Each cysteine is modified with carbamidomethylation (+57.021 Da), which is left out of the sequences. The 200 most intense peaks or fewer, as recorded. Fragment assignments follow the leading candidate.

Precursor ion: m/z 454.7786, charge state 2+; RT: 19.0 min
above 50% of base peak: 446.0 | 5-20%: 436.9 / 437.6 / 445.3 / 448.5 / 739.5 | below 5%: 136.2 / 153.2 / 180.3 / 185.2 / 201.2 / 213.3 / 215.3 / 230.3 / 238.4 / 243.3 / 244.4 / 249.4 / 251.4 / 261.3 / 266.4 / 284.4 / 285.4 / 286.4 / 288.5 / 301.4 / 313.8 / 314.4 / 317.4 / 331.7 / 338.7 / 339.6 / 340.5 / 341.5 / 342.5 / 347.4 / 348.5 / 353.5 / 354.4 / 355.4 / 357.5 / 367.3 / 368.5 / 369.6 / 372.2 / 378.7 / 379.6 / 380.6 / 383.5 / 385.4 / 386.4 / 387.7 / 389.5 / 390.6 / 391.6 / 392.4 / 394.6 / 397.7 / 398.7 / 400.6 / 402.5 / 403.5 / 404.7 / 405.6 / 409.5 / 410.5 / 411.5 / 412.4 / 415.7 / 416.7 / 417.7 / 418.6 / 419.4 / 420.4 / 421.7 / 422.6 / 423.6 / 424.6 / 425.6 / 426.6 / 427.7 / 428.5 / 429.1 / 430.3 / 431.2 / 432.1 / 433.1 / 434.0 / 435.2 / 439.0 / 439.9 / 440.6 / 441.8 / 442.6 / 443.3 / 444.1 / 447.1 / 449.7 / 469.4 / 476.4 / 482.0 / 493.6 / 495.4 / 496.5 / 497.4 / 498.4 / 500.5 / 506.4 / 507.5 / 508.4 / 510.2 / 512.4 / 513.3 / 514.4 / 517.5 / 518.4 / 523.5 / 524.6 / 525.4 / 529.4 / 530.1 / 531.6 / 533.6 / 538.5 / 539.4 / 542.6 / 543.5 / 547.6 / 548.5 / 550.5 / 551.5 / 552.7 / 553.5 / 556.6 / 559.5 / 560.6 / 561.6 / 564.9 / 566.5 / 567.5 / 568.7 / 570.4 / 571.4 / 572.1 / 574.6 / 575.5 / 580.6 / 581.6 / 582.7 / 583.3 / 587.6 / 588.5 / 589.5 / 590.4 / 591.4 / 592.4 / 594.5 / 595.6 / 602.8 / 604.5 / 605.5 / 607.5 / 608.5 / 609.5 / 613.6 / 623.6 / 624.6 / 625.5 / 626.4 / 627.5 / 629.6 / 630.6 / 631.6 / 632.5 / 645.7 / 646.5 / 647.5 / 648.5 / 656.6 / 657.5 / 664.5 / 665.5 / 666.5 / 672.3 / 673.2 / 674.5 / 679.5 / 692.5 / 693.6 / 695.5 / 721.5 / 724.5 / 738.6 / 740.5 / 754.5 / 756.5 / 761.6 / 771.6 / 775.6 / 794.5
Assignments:
precursor-H2O++ 446.0
b7-NH3 739.5
b6-NH3 626.4
y4 507.5
y3 379.6
b4-NH3 385.4
y2 266.4
y5 608.5
y1 153.2
b7-NH3 isotope 740.5
y4 isotope 508.4
y3 isotope 380.6
b6-NH3 isotope 627.5
b4-NH3 isotope 386.4
y5 isotope 609.5
Call: QTATQLLK(+6)
Confidence: 99%
Modifications: a heavy SILAC label on K8
Elemental formula: C33[13C]6H71N11O13
Calculated mass: 907.5434 Da
Cleavages seen: 5 of 7
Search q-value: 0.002
Species: Homo sapiens

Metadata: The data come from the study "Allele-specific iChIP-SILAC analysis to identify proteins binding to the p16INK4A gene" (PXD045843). Sampled organism(s): Homo sapiens. Proteins were proteolysed with trypsin. Which instrument and fragmentation? LTQ Orbitrap Velos and CID. MS2 resolution: low (0.5 m/z tolerance).